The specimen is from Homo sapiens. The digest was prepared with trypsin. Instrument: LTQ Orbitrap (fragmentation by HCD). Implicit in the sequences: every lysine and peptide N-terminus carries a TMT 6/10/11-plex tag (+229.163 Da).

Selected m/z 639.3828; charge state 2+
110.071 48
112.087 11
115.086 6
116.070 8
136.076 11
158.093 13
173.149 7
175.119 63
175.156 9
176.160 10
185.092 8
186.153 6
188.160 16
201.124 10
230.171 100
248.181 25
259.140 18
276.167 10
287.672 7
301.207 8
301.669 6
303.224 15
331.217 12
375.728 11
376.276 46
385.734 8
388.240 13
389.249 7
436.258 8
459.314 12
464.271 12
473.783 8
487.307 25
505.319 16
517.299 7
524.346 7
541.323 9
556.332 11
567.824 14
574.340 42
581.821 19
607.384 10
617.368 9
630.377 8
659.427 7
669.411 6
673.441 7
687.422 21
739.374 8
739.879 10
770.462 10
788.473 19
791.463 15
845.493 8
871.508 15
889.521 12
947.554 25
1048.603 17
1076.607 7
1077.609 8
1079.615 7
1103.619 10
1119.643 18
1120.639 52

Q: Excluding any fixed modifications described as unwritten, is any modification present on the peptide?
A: No.

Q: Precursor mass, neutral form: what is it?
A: The calculation (m/z − 1.00728) × 2 returns 1276.751 Da.

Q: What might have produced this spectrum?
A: TGVSITTLTR (confident, 99%)

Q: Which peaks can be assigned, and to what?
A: tag ion 230.171, y(1) 175.119, b(4) 574.340, b(3) 487.307, y(9) 947.554, b(5) 687.422, b(6) 788.473, y(2)-NH3 259.140, b(7)-H2O 871.508, a(1) 303.224, y(7) 791.463, y(1)-NH3 158.093, b(2) 388.240, b(1) 331.217, b(7) 889.521, a(3) 459.314, imm(R-NH3) 112.087, b(4)-H2O 556.332, b(6)-H2O 770.462, y(2) 276.167, parent-H2O 2+ 630.377, a(5) 659.427, y(3) 389.249, b(5)-H2O 669.411

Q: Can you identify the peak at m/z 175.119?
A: The peak at m/z 175.119 belongs to y(1), i.e. the last residue (R), charge 1+.

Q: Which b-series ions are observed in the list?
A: b1, b2, b3, b4, b5, b6 and b7.

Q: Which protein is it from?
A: Probable ATP-dependent RNA helicase DDX43 (DDX43, Q9NXZ2), residues 584 to 593.